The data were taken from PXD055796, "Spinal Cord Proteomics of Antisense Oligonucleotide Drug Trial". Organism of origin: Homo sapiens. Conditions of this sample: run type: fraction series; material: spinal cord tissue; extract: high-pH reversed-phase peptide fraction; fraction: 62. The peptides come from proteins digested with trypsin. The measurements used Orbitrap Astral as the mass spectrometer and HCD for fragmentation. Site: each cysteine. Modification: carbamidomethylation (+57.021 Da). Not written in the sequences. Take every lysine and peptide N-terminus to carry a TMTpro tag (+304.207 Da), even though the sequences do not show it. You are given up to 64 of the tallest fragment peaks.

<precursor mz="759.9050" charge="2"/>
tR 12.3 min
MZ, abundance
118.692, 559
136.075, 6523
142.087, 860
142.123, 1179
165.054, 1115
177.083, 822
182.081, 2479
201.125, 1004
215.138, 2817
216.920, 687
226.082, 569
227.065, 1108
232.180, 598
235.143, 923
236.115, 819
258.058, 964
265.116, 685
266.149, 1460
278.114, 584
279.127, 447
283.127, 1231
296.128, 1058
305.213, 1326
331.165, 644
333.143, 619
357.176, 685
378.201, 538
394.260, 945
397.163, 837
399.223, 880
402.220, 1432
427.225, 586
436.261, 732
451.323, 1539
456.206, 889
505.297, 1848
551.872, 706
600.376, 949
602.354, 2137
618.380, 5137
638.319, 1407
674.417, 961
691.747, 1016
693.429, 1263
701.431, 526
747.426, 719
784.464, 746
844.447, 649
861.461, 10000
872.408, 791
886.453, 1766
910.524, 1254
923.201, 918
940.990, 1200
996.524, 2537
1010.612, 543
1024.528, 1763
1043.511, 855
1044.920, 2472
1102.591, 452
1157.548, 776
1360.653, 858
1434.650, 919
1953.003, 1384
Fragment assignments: 136.075 (immonium Y) | 182.081 (y(1)) | 265.116 (y(2)-18) | 283.127 (y(2)) | 305.213 (intact tag) | 357.176 (int IEN) | 378.201 (y(3)-18) | 505.297 (b(2)) | 600.376 (b(3)-18) | 618.380 (b(3)) | 747.426 (b(4)) | 844.447 (b(5)-17) | 861.461 (b(5)) | 1024.528 (b(6))
Likeliest peptide: AEIENYVLTY
Probability correct: 99%
PTMs: only the fixed ones | Elemental formula: C64[13C]7H108N12[15N]2O22 | Calculated monoisotopic mass: 1517.7938 Da | Share of listed intensity explained: 40% | Cleavages seen: 7 of 9 | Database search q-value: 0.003 | Termini: one end was not made by the enzyme | Order not shown by the fragments: A1-E2, V7-L8